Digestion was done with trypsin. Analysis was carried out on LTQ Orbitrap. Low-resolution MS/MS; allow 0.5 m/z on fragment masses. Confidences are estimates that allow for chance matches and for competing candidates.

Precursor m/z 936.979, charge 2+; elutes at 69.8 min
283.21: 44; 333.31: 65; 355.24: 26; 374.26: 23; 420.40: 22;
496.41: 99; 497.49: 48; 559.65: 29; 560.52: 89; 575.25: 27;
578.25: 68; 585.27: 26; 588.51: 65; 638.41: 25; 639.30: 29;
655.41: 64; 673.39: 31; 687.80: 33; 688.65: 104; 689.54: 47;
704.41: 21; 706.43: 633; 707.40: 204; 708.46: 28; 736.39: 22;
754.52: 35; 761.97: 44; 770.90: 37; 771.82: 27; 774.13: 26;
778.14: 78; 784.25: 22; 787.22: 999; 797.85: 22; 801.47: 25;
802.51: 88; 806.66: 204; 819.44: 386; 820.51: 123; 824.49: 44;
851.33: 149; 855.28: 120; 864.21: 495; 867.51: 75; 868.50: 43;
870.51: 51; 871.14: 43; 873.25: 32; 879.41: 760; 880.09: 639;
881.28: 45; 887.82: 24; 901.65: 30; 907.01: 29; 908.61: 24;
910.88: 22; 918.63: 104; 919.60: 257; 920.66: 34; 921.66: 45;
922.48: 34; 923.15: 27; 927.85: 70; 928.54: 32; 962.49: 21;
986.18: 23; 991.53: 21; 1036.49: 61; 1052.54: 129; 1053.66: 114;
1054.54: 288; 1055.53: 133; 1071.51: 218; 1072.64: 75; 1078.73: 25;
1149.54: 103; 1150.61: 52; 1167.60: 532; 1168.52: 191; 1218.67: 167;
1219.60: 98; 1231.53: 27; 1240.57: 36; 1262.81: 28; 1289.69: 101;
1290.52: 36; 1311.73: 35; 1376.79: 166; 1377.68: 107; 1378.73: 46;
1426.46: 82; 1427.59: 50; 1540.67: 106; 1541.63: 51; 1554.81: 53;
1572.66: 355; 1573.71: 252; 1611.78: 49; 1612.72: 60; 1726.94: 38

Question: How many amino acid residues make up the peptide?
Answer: 17 amino acid residues.

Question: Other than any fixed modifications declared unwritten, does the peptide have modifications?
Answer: No.

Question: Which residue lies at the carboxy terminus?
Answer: Lysine [K].

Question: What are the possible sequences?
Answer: DGKPVSAFHDIPLYADK (confident)

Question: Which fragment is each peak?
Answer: 283.21 is b3-H2O | 333.31 is y3 | 496.41 is y4 | 638.41 is b7-NH3 | 655.41 is b7 | 706.43 is y6 | 707.40 is y6 M+1 | 787.22 is y14^2+ | 801.47 is y7-H2O | 802.51 is b8 | 806.66 is b15^2+ | 819.44 is y7 | 820.51 is y7 M+1 | 851.33 is y15^2+ | 864.21 is b16^2+ | 879.41 is y16^2+ | 1036.49 is b10-H2O | 1054.54 is b10 | 1055.53 is b10 M+1 | 1071.51 is y9 | 1072.64 is y9 M+1 | 1149.54 is b11-H2O | 1167.60 is b11 | 1168.52 is b11 M+1 | 1218.67 is y10 | 1219.60 is y10 M+1 | 1289.69 is y11 | 1290.52 is y11 M+1 | 1376.79 is y12 | 1540.67 is b14 | 1541.63 is b14 M+1 | 1554.81 is y14-H2O | 1572.66 is y14 | 1573.71 is y14 M+1 | 1611.78 is b15 | 1612.72 is b15 M+1 | 1726.94 is b16

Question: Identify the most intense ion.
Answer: The annotation at m/z 787.22 is y14^2+, which stands for the last 14 residues (PVSAFHDIPLYADK), charge 2+.